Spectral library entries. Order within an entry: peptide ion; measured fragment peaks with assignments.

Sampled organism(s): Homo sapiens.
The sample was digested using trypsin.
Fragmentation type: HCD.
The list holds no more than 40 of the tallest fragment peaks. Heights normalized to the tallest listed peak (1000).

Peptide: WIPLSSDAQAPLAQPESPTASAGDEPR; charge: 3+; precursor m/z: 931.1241
199.11 , 125 = PT internal / 200.10 , 79 = AQ internal / 211.14 , 211 = IP internal / 227.10 , 243 = PE internal / 254.15 , 73
255.15 , 126 = y2-NH3 / 272.17 , 737 = y2 / 282.18 , 172 = APL internal / 299.21 , 78 / 300.17 , 117 = b2
314.13 , 288 = y6-NH3(2+) / 401.22 , 163 = y3 / 410.24 , 259 = QAPL internal / 479.23 , 136 / 500.23 , 113 = PLSSD internal
571.27 , 83 = PLSSDA internal / 573.26 , 104 = y5 / 644.30 , 98 = y6 / 657.30 , 99 = y13(2+) / 699.33 , 172
731.33 , 200 = y7 / 770.37 , 359 / 802.37 , 142 = y8 / 896.42 , 141 / 903.40 , 88 = y9
980.50 , 133 = b9-H2O / 998.48 , 72 = b9 / 1000.47 , 554 = y10 / 1009.48 , 84 / 1051.54 , 119 = b10-H2O
1069.53 , 229 = b10 / 1087.50 , 346 = y11 / 1122.57 , 80 / 1158.55 , 69 / 1179.58 , 76
1216.53 , 80 = y12 / 1313.60 , 1000 = y13 / 1375.71 , 150 / 1376.70 , 77 / 1424.62 , 71 = y14-NH3
Conf.: secure